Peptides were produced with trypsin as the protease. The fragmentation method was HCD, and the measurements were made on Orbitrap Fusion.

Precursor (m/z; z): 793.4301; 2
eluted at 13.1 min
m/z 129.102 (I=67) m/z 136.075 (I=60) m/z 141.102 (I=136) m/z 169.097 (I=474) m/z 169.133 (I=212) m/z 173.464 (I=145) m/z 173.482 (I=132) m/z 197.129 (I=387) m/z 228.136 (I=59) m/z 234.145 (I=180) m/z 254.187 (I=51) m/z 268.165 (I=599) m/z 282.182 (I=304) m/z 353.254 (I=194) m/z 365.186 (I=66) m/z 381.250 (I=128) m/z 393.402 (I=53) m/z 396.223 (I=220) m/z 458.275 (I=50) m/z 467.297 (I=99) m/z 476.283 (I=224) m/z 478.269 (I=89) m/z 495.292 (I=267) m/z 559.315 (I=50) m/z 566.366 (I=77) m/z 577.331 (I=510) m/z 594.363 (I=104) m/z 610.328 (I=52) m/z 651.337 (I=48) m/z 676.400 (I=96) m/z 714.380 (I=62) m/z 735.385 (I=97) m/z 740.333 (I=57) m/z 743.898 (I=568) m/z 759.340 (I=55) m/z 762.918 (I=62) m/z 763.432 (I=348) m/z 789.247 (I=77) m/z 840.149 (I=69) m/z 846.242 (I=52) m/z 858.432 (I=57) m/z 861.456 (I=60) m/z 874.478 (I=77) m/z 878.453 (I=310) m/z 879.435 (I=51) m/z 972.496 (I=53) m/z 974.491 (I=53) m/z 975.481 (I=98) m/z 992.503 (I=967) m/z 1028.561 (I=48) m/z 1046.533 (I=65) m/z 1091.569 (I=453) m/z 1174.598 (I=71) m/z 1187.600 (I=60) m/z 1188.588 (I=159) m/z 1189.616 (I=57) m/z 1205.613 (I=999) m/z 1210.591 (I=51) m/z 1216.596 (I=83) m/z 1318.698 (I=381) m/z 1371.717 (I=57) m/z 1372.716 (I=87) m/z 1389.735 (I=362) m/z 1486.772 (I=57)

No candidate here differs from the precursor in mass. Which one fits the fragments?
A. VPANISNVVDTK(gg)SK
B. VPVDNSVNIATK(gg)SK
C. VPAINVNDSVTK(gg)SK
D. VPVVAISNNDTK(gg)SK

Answer: C (VPAINVNDSVTK(gg)SK). Looking at matched b and y ions, we get 11 for A, 7 for B, 17 for C and 7 for D.

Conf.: 99%
What each peak is:
y(2) +SK: 234.145
y(3) +K(gg): 476.283
y(4) +T: 577.331
y(5) +V: 676.400
y(6) +S: 763.432
y(7) +D: 878.453
y(8) +N: 992.503
y(9) +V: 1091.569
y(10) +N: 1205.613
y(11) +I: 1318.698
y(12) +A: 1389.735
y(13) 2+ +P: 743.898
b(2) +VP: 197.129
b(3) +A: 268.165
b(4) +I: 381.250
b(5) +N: 495.292
b(6) +V: 594.363
y(1)-H2O: 129.102
y(3)-H2O: 458.275
y(4)-H2O: 559.315
y(8)-H2O: 974.491
y(8)-NH3: 975.481
y(10)-H2O: 1187.600
y(10)-NH3: 1188.588
y(11)-NH3 2+: 651.337
y(12)-H2O: 1371.717
y(12)-NH3: 1372.716
y(13)-NH3 2+: 735.385
b(5)-NH3: 478.269
a(2): 169.133
a(4): 353.254
a(5): 467.297
a(6): 566.366
int. PA-CO: 141.102
int. PA: 169.097
int. IN: 228.136
int. PAI: 282.182
int. PAIN: 396.223